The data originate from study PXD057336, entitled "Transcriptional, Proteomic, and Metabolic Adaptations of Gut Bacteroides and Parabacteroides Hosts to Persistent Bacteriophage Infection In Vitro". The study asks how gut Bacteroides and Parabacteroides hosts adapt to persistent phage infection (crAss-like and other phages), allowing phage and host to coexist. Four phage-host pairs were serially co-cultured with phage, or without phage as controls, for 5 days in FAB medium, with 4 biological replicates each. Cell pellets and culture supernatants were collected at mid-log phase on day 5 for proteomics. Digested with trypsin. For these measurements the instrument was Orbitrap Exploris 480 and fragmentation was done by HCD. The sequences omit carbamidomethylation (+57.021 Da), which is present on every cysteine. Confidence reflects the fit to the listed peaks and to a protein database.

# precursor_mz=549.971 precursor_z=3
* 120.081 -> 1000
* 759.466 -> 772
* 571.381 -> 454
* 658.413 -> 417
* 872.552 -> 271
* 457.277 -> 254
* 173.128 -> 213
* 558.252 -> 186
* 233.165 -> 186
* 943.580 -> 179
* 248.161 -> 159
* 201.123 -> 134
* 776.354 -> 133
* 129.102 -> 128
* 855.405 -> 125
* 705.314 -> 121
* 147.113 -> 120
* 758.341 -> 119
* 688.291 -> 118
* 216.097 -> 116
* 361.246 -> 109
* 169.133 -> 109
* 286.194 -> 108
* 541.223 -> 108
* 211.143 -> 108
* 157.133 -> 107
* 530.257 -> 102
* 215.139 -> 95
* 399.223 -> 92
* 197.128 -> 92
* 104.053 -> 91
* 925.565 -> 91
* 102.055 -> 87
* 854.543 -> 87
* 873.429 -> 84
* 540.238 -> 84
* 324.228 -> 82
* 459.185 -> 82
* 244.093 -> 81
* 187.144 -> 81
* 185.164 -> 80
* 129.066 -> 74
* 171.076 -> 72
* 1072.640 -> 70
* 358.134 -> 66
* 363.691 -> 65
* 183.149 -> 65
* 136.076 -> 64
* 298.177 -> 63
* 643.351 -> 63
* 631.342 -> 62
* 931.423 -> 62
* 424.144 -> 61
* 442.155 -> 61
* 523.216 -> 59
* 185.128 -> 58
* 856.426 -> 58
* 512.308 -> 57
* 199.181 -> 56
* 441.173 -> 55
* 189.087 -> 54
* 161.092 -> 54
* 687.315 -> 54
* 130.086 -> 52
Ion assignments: Imm-E = 102.06, Imm-F = 120.08, y1-H2O = 129.10, y1-NH3 = 130.09, y1 = 147.11, int. AL-CO = 157.13, int. TS-CO = 161.09, int. TS-H2O = 171.08, int. PL-CO = 183.15, int. AL = 185.13, int. LT-CO = 187.14, int. TS = 189.09, int. LT-H2O = 197.13, int. PL = 211.14, int. LT = 215.14, b2 = 216.10, int. GGE = 244.09, y2 = 248.16, y5++ = 286.19, int. SPL = 298.18, int. PLI = 324.23, int. NGGE = 358.13, y3 = 361.25, int. LTSP = 399.22, b5-H2O = 441.17, b5-NH3 = 442.16, b5 = 459.19, a6 = 530.26, b6-H2O = 540.24, b6-NH3 = 541.22, b6 = 558.25, y5 = 571.38, y6 = 658.41, b7-H2O = 687.32, b7-NH3 = 688.29, b7 = 705.31, b8-H2O = 758.34, y7 = 759.47, b8 = 776.35, y8-H2O = 854.54, y8 = 872.55, y9-H2O = 925.57, y9 = 943.58, y10-H2O = 1072.64
Sequences that fit: {"TNGGEVFALTSPLITK": "99%"}
Modified residues: none
Calculated mass: 1646.8879 Da
Backbone bonds with an ion: 11 of 15
Measured neutral mass: 1646.891 Da
Residues the ladder does not order: T1-N2, G3-E5, P12-L13